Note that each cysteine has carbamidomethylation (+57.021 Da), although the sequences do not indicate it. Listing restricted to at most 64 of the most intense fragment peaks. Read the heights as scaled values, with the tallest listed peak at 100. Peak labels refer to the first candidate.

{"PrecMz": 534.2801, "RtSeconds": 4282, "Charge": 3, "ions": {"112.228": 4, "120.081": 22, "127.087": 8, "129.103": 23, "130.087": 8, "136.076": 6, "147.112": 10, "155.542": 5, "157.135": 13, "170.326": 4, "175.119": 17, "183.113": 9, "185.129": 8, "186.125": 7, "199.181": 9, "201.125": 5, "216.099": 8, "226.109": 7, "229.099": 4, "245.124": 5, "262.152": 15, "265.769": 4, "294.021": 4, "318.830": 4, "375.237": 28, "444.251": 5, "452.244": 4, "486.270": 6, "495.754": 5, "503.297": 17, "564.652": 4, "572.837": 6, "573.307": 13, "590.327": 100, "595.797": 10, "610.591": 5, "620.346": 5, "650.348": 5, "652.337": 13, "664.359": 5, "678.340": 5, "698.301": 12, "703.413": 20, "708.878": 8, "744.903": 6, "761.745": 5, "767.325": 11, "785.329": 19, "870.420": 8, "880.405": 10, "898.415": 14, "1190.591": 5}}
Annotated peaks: 175.119 [y1]; 262.152 [y2]; 375.237 [y3]; 503.297 [y4]; 590.327 [y5]; 703.413 [y6]; 698.301 [b6]; 785.329 [b7]; 898.415 [b8]; 245.124 [y2-NH3]; 486.270 [y4-NH3]; 573.307 [y5-NH3]; 767.325 [b7-H2O]; 880.405 [b8-H2O]; 183.113 [a2]; 870.420 [a8]; 201.125 [SL internal]; 216.099 [SQ internal]
First choice: [Gln->pyro-Glu]-QVDEKDSLISQLSR
Reliability: near certain
Alternative assignments: nothing close
Mods: cyclisation to pyroglutamate on the N-terminus; Elemental formula: C67H113N19O26; Explained intensity: 56%; Cleavages seen: 8 of 13; Order not fixed by the main ion series: Q1-D6

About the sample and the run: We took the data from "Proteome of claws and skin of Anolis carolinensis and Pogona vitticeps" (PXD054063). Species in the dataset: Anolis carolinensis and Pogona vitticeps. Conditions of this sample: material: back skin. Digestion was done with trypsin. The instrument was Orbitrap Exploris 480, and the fragmentation method was HCD.